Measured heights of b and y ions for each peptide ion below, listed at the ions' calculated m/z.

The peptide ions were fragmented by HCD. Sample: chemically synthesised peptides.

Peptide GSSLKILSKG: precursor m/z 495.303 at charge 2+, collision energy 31
1) 845.545 (340) [y8]
2) 786.472 (690) [b8]
3) 758.513 (360) [y7]
4) 699.440 (690) [b7]
5) 645.429 (940) [y6]
6) 586.356 (700) [b6]
7) 517.334 (790) [y5]
8) 473.272 (190) [b5]
9) 466.792 (800) [y9^2]
10) 457.787 (190) [b9^2]
11) 423.276 (1000) [y8^2]
12) 404.250 (520) [y4]
13) 379.760 (250) [y7^2]
14) 345.177 (290) [b4]
15) 323.218 (130) [y6^2]
16) 291.166 (840) [y3]
17) 232.093 (190) [b3]
18) 204.134 (840) [y2]
19) 145.061 (420) [b2]

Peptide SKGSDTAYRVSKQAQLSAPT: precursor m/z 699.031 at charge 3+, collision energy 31
1) 1152.564 (10) [b11]
2) 1065.532 (10) [b10]
3) 940.479 (420) [y18^2]
4) 939.987 (310) [b18^2]
5) 904.469 (70) [b17^2]
6) 860.952 (60) [b16^2]
7) 804.410 (40) [b15^2]
8) 740.381 (40) [b14^2]
9) 704.863 (20) [b13^2]
10) 565.314 (10) [y11^2]
11) 475.215 (40) [b5]
12) 288.155 (70) [y3]
13) 273.156 (10) [b3]
14) 217.118 (1000) [y2]
15) 216.134 (150) [b2]

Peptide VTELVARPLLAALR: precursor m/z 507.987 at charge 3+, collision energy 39
1) 753.498 (400) [y7]
2) 711.943 (780) [y13^2]
3) 661.419 (1000) [y12^2]
4) 656.445 (20) [y6]
5) 596.898 (790) [y11^2]
6) 543.361 (60) [y5]
7) 540.356 (510) [y10^2]
8) 490.822 (250) [y9^2]
9) 455.303 (50) [y8^2]
10) 443.250 (20) [b4]
11) 430.277 (80) [y4]
12) 377.253 (30) [y7^2]
13) 359.240 (40) [y3]
14) 330.166 (40) [b3]
15) 288.203 (20) [y2]
16) 201.123 (150) [b2]
17) 175.119 (300) [y1]

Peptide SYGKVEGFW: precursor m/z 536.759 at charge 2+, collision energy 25
1) 985.478 (40) [y8]
2) 868.420 (670) [b8]
3) 822.414 (1000) [y7]
4) 765.393 (40) [y6]
5) 721.352 (110) [b7]
6) 664.330 (90) [b6]
7) 637.298 (20) [y5]
8) 538.230 (40) [y4]
9) 535.287 (50) [b5]
10) 493.243 (60) [y8^2]
11) 436.219 (30) [b4]
12) 434.714 (10) [b8^2]
13) 409.187 (20) [y3]
14) 352.166 (90) [y2]
15) 308.124 (20) [b3]
16) 251.103 (230) [b2]
17) 205.097 (870) [y1]

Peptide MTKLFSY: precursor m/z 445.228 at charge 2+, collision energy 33
1) 758.408 (420) [y6]
2) 708.375 (50) [b6]
3) 657.361 (360) [y5]
4) 621.343 (70) [b5]
5) 529.266 (50) [y4]
6) 474.274 (180) [b4]
7) 416.182 (110) [y3]
8) 361.190 (70) [b3]
9) 269.113 (590) [y2]
10) 233.095 (120) [b2]
11) 182.081 (1000) [y1]

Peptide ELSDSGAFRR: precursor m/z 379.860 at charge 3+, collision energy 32
1) 693.379 (20) [y6]
2) 606.347 (20) [y5]
3) 504.765 (30) [y9^2]
4) 478.288 (20) [y3]
5) 448.223 (680) [y8^2]
6) 404.707 (230) [y7^2]
7) 347.193 (1000) [y6^2]
8) 303.677 (90) [y5^2]
9) 275.166 (20) [y4^2]
10) 175.119 (210) [y1]

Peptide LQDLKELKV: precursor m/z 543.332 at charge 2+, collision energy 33
1) 972.572 (160) [y8]
2) 844.514 (1000) [y7]
3) 840.483 (280) [b7]
4) 729.487 (210) [y6]
5) 727.398 (660) [b6]
6) 616.403 (250) [y5]
7) 488.308 (140) [y4]
8) 486.790 (260) [y8^2]
9) 359.265 (280) [y3]
10) 357.177 (510) [b3]
11) 246.181 (440) [y2]
12) 242.150 (780) [b2]
13) 118.086 (160) [y1]

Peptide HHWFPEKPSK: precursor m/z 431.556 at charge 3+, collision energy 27
1) 1018.536 (22) [y8]
2) 834.368 (43) [b6]
3) 832.456 (76) [y7]
4) 685.388 (1000) [y6]
5) 608.273 (261) [b4]
6) 588.335 (141) [y5]
7) 578.301 (130) [y9^2]
8) 573.778 (22) [b9^2]
9) 509.771 (22) [y8^2]
10) 461.204 (533) [b3]
11) 459.293 (239) [y4]
12) 416.732 (33) [y7^2]
13) 343.198 (554) [y6^2]
14) 331.198 (587) [y3]
15) 304.640 (76) [b4^2]
16) 275.125 (630) [b2]
17) 234.145 (87) [y2]
18) 231.106 (130) [b3^2]
19) 147.113 (87) [y1]
20) 138.066 (11) [b2^2]

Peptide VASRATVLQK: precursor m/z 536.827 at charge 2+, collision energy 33
1) 973.579 (40) [y9]
2) 926.542 (370) [b9]
3) 902.542 (60) [y8]
4) 815.510 (50) [y7]
5) 798.483 (1000) [b8]
6) 685.399 (720) [b7]
7) 586.331 (210) [b6]
8) 485.283 (20) [b5]
9) 414.246 (40) [b4]
10) 399.745 (30) [b8^2]
11) 388.255 (100) [y3]
12) 343.203 (30) [b7^2]
13) 275.171 (140) [y2]
14) 258.145 (370) [b3]
15) 171.113 (50) [b2]
16) 147.113 (470) [y1]